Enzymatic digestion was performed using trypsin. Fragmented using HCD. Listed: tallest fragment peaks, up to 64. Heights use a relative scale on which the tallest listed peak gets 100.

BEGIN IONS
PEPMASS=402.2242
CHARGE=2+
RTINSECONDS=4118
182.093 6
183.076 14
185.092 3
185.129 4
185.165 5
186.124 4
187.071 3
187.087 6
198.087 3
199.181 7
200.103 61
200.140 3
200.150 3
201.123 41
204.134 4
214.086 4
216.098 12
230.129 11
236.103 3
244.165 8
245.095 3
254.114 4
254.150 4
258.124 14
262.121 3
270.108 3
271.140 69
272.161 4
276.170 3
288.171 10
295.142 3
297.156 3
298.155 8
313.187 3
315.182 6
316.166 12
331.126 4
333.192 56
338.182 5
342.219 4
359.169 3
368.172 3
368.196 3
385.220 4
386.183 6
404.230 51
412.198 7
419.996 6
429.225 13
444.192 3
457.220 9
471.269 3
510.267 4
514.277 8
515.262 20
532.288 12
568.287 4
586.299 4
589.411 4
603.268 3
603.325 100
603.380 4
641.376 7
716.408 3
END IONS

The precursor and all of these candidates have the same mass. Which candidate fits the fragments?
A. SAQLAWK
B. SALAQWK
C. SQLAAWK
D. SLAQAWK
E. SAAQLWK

Option D: SLAQAWK.

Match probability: 0.99
Ions assigned:
internal LA	185.13
internal AQ	200.10
b2	201.12
internal AW-CO	230.13
a3	244.17
b3-H2O	254.15
internal AW	258.12
internal AQA	271.14
b3	272.16
internal LAQ	313.19
y2-H2O	315.18
y2-NH3	316.17
y2	333.19
internal QAW	386.18
y3	404.23
internal AQAW	457.22
y4-H2O	514.28
y4-NH3	515.26
y4	532.29
y5-NH3	586.30
y5	603.33
y6	716.41